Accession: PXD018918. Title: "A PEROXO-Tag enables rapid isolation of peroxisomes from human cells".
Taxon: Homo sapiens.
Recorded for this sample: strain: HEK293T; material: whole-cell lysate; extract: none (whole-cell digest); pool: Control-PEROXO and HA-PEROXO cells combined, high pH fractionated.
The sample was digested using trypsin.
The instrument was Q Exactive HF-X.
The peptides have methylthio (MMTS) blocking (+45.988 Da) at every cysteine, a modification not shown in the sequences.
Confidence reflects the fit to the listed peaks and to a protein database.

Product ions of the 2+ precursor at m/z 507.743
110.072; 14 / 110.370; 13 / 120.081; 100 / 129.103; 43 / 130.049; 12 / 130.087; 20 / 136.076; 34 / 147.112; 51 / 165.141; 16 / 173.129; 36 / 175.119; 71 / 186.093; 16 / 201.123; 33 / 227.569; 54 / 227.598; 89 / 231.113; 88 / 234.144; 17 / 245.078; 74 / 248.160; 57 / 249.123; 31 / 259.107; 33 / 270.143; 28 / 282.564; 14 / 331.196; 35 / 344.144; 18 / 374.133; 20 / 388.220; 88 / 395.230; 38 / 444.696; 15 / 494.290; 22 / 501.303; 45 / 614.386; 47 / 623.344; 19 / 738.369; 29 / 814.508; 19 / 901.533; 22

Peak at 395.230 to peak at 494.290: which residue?
For a gap of 99.060, the match is valine (V), with residue mass 99.068.

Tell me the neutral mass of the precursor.
1013.471 Da = 2 × (m/z − 1.00728).

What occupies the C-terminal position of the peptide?
Lysine, K.

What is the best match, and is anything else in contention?
EFDEVFTK
How sure: firm, 99%

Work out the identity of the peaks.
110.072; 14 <unknown> / 110.370; 13 <unknown> / 120.081; 100 <immonium F> / 129.103; 43 <y1-18> / 130.049; 12 <unknown> / 130.087; 20 <y1-17> / 136.076; 34 <unknown> / 147.112; 51 <y1> / 165.141; 16 <unknown> / 173.129; 36 <unknown> / 175.119; 71 <unknown> / 186.093; 16 <unknown> / 201.123; 33 <unknown> / 227.569; 54 <unknown> / 227.598; 89 <unknown> / 231.113; 88 <unknown> / 234.144; 17 <unknown> / 245.078; 74 <unknown> / 248.160; 57 <y2> / 249.123; 31 <a2> / 259.107; 33 <b2-18> / 270.143; 28 <unknown> / 282.564; 14 <unknown> / 331.196; 35 <unknown> / 344.144; 18 <DEV internal> / 374.133; 20 <b3-18> / 388.220; 88 <unknown> / 395.230; 38 <y3> / 444.696; 15 <unknown> / 494.290; 22 <y4> / 501.303; 45 <unknown> / 614.386; 47 <unknown> / 623.344; 19 <y5> / 738.369; 29 <y6> / 814.508; 19 <unknown> / 901.533; 22 <unknown>

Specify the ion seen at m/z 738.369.
The signal at m/z 738.369 corresponds to y6, namely the last 6 residues (DEVFTK), charge 1+.

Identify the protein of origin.
Coiled-coil domain-containing protein 117 (CCDC117, Q8IWD4), residues 188 to 195.

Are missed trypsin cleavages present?
None present.

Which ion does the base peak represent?
You are looking at immonium F at m/z 120.081, which corresponds to the immonium ion of phenylalanine.